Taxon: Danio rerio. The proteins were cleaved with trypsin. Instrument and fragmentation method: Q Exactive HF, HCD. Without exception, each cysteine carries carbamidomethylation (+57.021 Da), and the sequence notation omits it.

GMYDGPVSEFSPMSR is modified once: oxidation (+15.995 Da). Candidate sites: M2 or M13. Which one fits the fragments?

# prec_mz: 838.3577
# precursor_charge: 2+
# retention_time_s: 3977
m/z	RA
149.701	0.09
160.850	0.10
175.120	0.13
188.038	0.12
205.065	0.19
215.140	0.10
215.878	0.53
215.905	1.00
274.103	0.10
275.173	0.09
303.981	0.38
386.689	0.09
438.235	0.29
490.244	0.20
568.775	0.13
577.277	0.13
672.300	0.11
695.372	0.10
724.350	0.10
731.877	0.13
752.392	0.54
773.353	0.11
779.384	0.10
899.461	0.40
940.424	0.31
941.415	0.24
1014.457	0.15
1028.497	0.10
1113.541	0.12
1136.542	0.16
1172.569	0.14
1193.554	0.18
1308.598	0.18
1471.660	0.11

The residue carrying it is M2: GM[+15.9949]YDGPVSEFSPMSR. Placement on M2 fits b2 at 205.065, y4 at 490.244 and y8 at 940.424; placement on M13 does not.

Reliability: very strong
Peak labels: y1 = 175.120 | b2 = 205.065 | y4 = 490.244 | y10(2+) = 568.775 | y5 = 577.277 | b7-64 = 672.300 | y6 = 724.350 | y8 = 940.424 | y10 = 1136.542 | y11 = 1193.554 | y12 = 1308.598 | y13 = 1471.660